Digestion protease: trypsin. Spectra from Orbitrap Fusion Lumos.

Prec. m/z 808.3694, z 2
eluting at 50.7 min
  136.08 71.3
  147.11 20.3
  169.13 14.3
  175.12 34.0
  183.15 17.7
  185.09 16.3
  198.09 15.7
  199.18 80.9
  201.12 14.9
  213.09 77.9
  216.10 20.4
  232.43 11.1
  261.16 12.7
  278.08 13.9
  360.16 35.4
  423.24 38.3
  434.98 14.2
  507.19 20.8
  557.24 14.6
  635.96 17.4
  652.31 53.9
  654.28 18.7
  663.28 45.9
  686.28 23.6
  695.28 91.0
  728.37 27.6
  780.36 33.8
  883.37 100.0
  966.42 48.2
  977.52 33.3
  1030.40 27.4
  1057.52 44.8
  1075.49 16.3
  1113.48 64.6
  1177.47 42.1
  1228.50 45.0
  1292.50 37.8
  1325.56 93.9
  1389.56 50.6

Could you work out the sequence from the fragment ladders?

The precursor ion (m/z 808.3694, charge 2+) has a neutral mass of 1614.724 Da.

y-ion ladder, read starting at the C-terminus, from H2O plus a proton (19.018):
y1 175.12: +156.10 = R
y3 423.24: +248.12 = a gap that fits F + T (order open)
y(n) 652.31: +229.07 = a gap that fits D + N (order open)
y(n) 780.36: +128.05 = Q
y(n) 883.37: +103.01 = C
y(n) 1030.40: +147.03 = M(+15.99)
y(n) 1177.47: +147.07 = F
y(n) 1292.50: +115.03 = D
y(n) 1389.56: +97.06 = P
Subtract the last y ion from the whole peptide (MH+): 226.17 = perhaps L/I + L/I

Result: <gap 226.17>PDFM[+15.9949]CQ<gap 229.07><gap 248.12>R, incomplete where a mass is shown.

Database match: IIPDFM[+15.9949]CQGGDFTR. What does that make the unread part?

226.17: II, 226.168 by calculation
229.07: GGD, 229.070 by calculation
248.12: FT, 248.116 by calculation
The whole peptide comes to 1614.717 Da, against 1614.724 measured.

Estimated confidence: 0.99
Annotation: {"175.12": "y1", "185.09": "internal-PD-CO", "199.18": "a2", "213.09": "internal-PD", "360.16": "internal-PDF", "423.24": "y3", "507.19": "y9-NH3(2+)", "652.31": "y6", "663.28": "y12-CH4SO(2+)", "686.28": "y12-H2O(2+)", "695.28": "y12(2+)", "780.36": "y7", "883.37": "y8", "1030.40": "y9", "1113.48": "y10-CH4SO", "1177.47": "y10", "1228.50": "y11-CH4SO", "1292.50": "y11", "1325.56": "y12-CH4SO", "1389.56": "y12"}